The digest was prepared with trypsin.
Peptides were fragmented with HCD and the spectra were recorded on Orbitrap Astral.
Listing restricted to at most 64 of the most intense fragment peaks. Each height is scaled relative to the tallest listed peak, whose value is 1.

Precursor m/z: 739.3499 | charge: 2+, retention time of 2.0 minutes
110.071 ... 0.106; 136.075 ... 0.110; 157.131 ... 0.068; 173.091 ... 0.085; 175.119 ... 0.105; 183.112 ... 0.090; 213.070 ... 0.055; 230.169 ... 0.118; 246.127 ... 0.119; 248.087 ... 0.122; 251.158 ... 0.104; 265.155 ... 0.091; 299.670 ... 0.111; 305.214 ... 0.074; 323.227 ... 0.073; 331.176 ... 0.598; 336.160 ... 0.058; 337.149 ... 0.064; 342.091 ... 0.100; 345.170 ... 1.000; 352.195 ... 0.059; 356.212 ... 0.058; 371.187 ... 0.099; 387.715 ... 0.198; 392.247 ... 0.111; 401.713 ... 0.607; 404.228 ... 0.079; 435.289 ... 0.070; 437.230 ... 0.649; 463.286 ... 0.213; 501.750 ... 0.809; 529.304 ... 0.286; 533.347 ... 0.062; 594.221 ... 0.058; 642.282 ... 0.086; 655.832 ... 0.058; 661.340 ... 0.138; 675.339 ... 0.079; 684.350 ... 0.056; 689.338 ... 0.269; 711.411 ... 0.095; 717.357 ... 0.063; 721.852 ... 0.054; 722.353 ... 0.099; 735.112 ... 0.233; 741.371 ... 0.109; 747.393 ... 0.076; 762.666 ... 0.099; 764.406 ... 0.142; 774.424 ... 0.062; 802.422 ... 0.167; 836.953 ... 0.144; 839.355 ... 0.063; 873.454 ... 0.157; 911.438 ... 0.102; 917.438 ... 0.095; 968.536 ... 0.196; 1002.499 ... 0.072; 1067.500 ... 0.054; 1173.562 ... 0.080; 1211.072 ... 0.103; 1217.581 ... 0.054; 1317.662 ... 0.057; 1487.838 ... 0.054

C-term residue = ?
That is aspartate (D).

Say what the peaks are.
248.087 -> y2 +ND, 392.247 -> b1 +[TMTpro]-S, 529.304 -> b2 +H, 689.338 -> b3 +C[Carbamidomethyl], 802.422 -> b4 +I, 873.454 -> b5 +A, 437.230 -> b5++, 1002.499 -> b6 +E, 501.750 -> b6++, 661.340 -> a3, 774.424 -> a4, 110.071 -> imm(H), 305.214 -> cleaved tag

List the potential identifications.
[TMTpro]-SHC[Carbamidomethyl]IAEVEND [99%]

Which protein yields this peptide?
Albumin (ALB, P02768), residues 311 to 320.

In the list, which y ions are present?
y2.

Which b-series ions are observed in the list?
b1, b2, b3, b4, b5 and b6.

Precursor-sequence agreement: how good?
The m/z should be 739.3493 in theory, so the error is +0.9 ppm.